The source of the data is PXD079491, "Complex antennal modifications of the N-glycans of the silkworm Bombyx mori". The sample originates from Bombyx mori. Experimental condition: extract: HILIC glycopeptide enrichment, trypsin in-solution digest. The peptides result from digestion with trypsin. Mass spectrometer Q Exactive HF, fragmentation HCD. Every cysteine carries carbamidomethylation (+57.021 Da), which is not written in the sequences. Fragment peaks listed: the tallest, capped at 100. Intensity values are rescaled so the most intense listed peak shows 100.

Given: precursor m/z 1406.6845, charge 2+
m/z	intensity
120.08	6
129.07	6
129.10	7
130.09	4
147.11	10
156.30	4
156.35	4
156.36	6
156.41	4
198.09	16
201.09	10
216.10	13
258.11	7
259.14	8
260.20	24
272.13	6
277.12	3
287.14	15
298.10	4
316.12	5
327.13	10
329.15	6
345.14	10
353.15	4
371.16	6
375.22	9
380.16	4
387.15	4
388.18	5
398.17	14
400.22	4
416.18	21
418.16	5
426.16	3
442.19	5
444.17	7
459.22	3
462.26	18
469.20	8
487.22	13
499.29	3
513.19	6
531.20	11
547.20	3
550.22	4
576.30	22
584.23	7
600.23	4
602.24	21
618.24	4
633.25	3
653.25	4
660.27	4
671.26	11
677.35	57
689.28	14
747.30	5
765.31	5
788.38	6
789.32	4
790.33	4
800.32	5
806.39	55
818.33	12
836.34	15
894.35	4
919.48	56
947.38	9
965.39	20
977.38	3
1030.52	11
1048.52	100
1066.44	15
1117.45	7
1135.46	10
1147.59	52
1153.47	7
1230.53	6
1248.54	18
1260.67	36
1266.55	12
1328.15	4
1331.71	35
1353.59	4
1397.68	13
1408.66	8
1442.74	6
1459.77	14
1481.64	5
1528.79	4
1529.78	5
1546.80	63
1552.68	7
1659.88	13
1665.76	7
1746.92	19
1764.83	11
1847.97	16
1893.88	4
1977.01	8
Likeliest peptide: ASGAEADSFETSISQALVELETNSDLK [99%]
Mods: none
Calculated monoisotopic mass: 2811.3298 Da
Error: +8.8 ppm
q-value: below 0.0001
Order not fixed by the main ion series: A1-G3
Annotated peaks: 147.11 = y1; 260.20 = y2; 375.22 = y3; 462.26 = y4; 576.30 = y5; 677.35 = y6; 806.39 = y7; 919.48 = y8; 1048.52 = y9; 1147.59 = y10; 1260.67 = y11; 1331.71 = y12; 1459.77 = y13; 1546.80 = y14; 1659.88 = y15; 1746.92 = y16; 1847.97 = y17; 1977.01 = y18; 216.10 = b3; 287.14 = b4; 416.18 = b5; 487.22 = b6; 602.24 = b7; 689.28 = b8; 836.34 = b9; 965.39 = b10; 1066.44 = b11; 1153.47 = b12; 1266.55 = b13; 1353.59 = b14; 1481.64 = b15; 1552.68 = b16; 1665.76 = b17; 1764.83 = b18; 1893.88 = b19; 129.10 = y1-H2O; 130.09 = y1-NH3; 788.38 = y7-H2O; 1442.74 = y13-NH3; 1528.79 = y14-H2O; 1529.78 = y14-NH3; 198.09 = b3-H2O; 398.17 = b5-H2O; 469.20 = b6-H2O; 584.23 = b7-H2O; 671.26 = b8-H2O; 818.33 = b9-H2O; 947.38 = b10-H2O; 1135.46 = b12-H2O; 1248.54 = b13-H2O; 259.14 = a4; 388.18 = a5; 459.22 = a6; 1397.68 = precursor-H2O(2+); 129.07 = int. GA; 201.09 = int. AE; 258.11 = int. GAE; 272.13 = int. AEA; 277.12 = int. FE; 298.10 = int. EAD-H2O; 316.12 = int. EAD; 327.13 = int. ETN-H2O; 329.15 = int. GAEA; 345.14 = int. ETN; 387.15 = int. AEAD; 400.22 = int. ISQA; 418.16 = int. TNSD; 120.08 = imm(F)